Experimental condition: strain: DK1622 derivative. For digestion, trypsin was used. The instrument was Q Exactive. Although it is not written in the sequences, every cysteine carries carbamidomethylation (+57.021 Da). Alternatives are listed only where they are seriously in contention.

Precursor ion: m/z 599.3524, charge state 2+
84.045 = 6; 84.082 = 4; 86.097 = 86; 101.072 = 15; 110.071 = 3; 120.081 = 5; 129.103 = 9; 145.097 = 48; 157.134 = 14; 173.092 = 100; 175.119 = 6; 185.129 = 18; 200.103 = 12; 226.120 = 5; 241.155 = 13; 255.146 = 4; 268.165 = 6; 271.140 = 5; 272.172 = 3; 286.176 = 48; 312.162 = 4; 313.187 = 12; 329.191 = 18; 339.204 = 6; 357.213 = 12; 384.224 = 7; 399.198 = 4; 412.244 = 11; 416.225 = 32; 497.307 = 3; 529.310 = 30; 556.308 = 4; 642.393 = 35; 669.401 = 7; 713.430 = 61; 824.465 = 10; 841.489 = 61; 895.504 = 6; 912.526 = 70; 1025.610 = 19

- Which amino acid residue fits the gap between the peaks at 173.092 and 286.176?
  The residue matching the gap of 113.084 is leucine or isoleucine (L/I), residue mass 113.084.

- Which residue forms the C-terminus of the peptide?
  Arginine (R)

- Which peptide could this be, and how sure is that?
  {"TALAQALISGPR": 0.99}

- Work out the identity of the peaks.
  84.045 -> immonium Q-NH3, 86.097 -> immonium L/I, 101.072 -> immonium Q, 145.097 -> a2, 157.134 -> AL-CO internal, 173.092 -> b2, 175.119 -> y1, 185.129 -> AL internal, 200.103 -> AQ internal, 255.146 -> y2-NH3, 268.165 -> b3-H2O, 271.140 -> AQA internal, 272.172 -> y2, 286.176 -> b3, 313.187 -> y6-NH3++, 329.191 -> y3, 339.204 -> b4-H2O, 357.213 -> b4, 384.224 -> ALAQ internal, 399.198 -> y4-NH3, 412.244 -> y8-H2O++, 416.225 -> y4, 529.310 -> y5, 556.308 -> b6, 642.393 -> y6, 713.430 -> y7, 824.465 -> y8-NH3, 841.489 -> y8, 895.504 -> y9-NH3, 912.526 -> y9, 1025.610 -> y10